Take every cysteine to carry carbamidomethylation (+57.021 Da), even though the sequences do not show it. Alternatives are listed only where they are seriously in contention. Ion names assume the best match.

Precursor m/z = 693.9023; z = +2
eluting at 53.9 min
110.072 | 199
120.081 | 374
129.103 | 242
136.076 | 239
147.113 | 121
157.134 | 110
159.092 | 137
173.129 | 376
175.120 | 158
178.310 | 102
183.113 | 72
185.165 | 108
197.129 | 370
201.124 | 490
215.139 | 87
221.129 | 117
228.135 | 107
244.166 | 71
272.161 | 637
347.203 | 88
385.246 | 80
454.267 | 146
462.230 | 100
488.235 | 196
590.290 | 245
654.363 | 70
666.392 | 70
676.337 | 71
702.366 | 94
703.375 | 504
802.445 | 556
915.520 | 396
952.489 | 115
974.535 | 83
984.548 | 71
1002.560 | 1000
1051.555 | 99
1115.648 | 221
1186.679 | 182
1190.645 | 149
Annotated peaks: a2 = 173.13, y1 = 175.12, b2-H2O = 183.11, b2 = 201.12, a3 = 244.17, b3 = 272.16, y3 = 347.20, b4 = 385.25, b5-H2O = 454.27, y4 = 462.23, y5 = 590.29, y6 = 703.38, y7 = 802.45, y8 = 915.52, y9-H2O = 984.55, y9 = 1002.56, y10 = 1115.65, y11 = 1186.68
Match: SLAISLVLQDTAR
Posterior probability: 0.99
Mods: none | Elemental formula: C60H107N17O20 | Matched intensity: 62% | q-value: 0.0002 | Measured neutral mass: 1385.790 Da | Residues whose order the peaks leave open: S1-L2, T11-A12

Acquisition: The protease used was trypsin. The peptide ions were fragmented by HCD; the mass spectrometer was Orbitrap Fusion Lumos.